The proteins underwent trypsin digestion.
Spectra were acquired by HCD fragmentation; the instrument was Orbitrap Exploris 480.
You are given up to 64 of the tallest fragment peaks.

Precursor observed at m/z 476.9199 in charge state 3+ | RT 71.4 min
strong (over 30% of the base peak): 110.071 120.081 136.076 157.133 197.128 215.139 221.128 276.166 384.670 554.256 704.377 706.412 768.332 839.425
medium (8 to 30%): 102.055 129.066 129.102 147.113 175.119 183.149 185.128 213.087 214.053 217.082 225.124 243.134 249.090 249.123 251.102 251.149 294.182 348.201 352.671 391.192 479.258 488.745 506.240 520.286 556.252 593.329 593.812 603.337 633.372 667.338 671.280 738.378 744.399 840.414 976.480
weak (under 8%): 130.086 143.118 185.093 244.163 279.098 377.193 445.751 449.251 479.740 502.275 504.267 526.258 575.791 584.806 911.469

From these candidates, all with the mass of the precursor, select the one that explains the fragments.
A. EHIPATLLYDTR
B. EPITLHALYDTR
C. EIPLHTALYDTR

Choice C (EIPLHTALYDTR).

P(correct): 99%
Peak identities: 215.139: a2, 276.166: y2, 136.076: immonium Y, 554.256: y4, 839.425: y7, 110.071: immonium H, 391.192: y3, 667.338: y5, 102.055: a1, 488.745: y8²⁺, 738.378: y6, 175.119: y1, 593.812: y10²⁺, 348.201: int PLH, 976.480: y8, 520.286: int PLHTA, 633.372: int PLHTAL, 744.399: b7-H2O, 225.124: b2-H2O, 243.134: b2, 584.806: y10-H2O²⁺, 479.740: y8-H2O²⁺, 449.251: int PLHT